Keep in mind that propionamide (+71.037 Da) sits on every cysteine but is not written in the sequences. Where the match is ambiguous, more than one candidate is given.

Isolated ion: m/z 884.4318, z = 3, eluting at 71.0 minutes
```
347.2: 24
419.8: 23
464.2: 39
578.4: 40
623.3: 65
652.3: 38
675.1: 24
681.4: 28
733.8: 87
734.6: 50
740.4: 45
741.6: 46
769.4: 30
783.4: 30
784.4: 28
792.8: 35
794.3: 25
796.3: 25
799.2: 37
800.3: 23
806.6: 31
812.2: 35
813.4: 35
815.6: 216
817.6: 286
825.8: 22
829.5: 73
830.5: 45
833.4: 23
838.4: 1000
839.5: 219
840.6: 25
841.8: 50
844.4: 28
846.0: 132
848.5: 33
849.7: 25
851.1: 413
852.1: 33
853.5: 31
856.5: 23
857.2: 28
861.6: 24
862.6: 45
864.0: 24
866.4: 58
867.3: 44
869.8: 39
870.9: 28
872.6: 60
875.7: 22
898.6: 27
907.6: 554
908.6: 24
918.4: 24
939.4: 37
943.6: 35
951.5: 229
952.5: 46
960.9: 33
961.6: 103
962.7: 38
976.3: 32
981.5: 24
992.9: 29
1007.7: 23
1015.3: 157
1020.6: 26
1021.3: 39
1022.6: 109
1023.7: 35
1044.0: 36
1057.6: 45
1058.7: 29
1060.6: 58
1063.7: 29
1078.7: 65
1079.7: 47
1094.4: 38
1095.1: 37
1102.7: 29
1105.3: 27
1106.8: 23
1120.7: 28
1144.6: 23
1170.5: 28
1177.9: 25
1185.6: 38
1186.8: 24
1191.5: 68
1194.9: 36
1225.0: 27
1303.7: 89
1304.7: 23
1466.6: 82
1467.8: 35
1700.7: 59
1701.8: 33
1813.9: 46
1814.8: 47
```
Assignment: LYSMQPLQVDGAYYALPYNPYGK [confident]
Monoisotopic mass: 2650.2778 Da; Precursor error: -1.6 ppm; Backbone bonds with an ion: 12 of 22
Matched peaks:
  464.2 y4
  578.4 y5
  623.3 b5
  652.3 b12^2
  733.8 b13^2
  815.6 b14^2
  833.4 b7
  838.4 y7
  839.5 y7+i
  846.0 y15^2
  851.1 b15^2
  907.6 b16^2
  951.5 y8
  952.5 y8+i
  961.6 b8
  962.7 b8+i
  1015.3 y18^2
  1022.6 y9
  1023.7 y9+i
  1060.6 b9
  1144.6 y20^2
  1185.6 y10
  1186.8 y10+i
  1303.7 b12
  1304.7 b12+i
  1466.6 b13
  1467.8 b13+i
  1813.9 b16
  1814.8 b16+i

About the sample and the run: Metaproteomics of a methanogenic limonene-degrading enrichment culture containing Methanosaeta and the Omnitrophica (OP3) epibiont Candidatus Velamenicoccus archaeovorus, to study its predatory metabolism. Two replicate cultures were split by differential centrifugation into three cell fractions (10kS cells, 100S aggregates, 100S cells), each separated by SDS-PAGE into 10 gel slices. Experimental condition: run type: fraction series; organism: Methanosaeta and Candidatus Velamenicoccus archaeovorus (enrichment culture); material: cells; medium: methanogenic medium with limonene as carbon source; extract: 10 000 S pellet (10kS cells); fraction: gel slice 10. Protease: trypsin. Instrument used: LTQ Orbitrap Velos. Fragmentation used: CID. Fragment m/z values are accurate only to about 0.5.